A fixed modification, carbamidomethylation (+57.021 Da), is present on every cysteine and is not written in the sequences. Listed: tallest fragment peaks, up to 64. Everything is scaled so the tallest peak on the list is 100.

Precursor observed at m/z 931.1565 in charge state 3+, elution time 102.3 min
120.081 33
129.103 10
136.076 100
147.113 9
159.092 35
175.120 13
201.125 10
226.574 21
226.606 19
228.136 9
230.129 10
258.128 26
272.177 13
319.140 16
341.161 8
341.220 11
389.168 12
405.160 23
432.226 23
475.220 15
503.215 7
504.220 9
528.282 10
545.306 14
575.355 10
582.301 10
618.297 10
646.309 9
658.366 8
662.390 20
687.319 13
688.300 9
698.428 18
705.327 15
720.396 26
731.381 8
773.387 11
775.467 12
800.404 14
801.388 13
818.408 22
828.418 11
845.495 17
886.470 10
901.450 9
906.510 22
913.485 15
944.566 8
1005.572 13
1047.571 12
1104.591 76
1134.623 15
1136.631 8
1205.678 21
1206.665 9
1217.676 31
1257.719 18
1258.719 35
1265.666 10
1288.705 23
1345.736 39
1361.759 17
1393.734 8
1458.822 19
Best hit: WITSGLENPTVTVQEMVMLSTSVLR
Match confidence: highly likely
Chemical formula: C122H203N31O39S2; Theoretical neutral mass: 2790.4296 Da; Intensity explained: 16%; Measured neutral mass: 2790.448 Da; Specificity: one end was not made by the enzyme
Assigned peaks:
120.081 33 ?
129.103 10 ?
136.076 100 ?
147.113 9 ?
159.092 35 immonium W
175.120 13 y1
201.125 10 ?
226.574 21 ?
226.606 19 ?
228.136 9 ?
230.129 10 ?
258.128 26 ?
272.177 13 a2
319.140 16 ?
341.161 8 ?
341.220 11 ?
389.168 12 ?
405.160 23 ?
432.226 23 ?
475.220 15 ?
503.215 7 ?
504.220 9 ?
528.282 10 ?
545.306 14 ?
575.355 10 y5
582.301 10 ?
618.297 10 ?
646.309 9 ?
658.366 8 b6
662.390 20 y6
687.319 13 ?
688.300 9 ?
698.428 18 ?
705.327 15 ?
720.396 26 ?
731.381 8 ?
773.387 11 ?
775.467 12 y7
800.404 14 ?
801.388 13 ?
818.408 22 ?
828.418 11 ?
845.495 17 ?
886.470 10 ?
901.450 9 b8
906.510 22 y8
913.485 15 ?
944.566 8 ?
1005.572 13 y9
1047.571 12 ?
1104.591 76 ?
1134.623 15 ?
1136.631 8 y10
1205.678 21 ?
1206.665 9 ?
1217.676 31 ?
1257.719 18 ?
1258.719 35 ?
1265.666 10 y11
1288.705 23 ?
1345.736 39 ?
1361.759 17 ?
1393.734 8 y12
1458.822 19 ?

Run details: The material is from Arabidopsis thaliana. Conditions of this sample: strain: Col-0; genotype: wild type; treatment: 15N metabolic labelling. Proteolytic enzyme: trypsin. Measured on Orbitrap Exploris 240 (HCD).